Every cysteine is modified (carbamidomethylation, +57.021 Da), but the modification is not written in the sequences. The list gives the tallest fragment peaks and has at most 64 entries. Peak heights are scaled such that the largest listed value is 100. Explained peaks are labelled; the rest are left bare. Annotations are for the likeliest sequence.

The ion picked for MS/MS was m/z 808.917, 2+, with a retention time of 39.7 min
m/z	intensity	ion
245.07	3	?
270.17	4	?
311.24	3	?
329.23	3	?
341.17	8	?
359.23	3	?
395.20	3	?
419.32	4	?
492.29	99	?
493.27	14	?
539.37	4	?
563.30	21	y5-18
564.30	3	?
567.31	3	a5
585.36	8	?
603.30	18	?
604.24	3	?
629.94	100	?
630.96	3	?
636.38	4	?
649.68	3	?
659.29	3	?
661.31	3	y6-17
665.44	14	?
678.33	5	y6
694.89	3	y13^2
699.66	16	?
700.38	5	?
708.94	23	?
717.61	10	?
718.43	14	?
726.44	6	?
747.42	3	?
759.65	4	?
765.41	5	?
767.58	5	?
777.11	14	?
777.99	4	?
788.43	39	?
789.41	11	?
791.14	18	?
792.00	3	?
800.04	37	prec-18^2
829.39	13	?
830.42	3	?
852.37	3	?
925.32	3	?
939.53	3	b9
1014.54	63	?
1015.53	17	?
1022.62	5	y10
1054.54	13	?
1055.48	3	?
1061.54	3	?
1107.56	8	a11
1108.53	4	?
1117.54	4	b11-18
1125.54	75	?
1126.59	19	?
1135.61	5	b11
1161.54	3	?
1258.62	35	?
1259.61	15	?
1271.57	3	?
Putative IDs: {"EVTHQGLSSPVTKSF": "80%", "other": "20%"}

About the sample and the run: In terms of species, the sample is from Homo sapiens. Sample conditions: method: Orbitrap Fusion Lumos, chymotrypsin digest, CID. The proteins underwent chymotrypsin digestion. Which fragmentation method? CID. Low-resolution MS/MS; allow 0.5 m/z on fragment masses.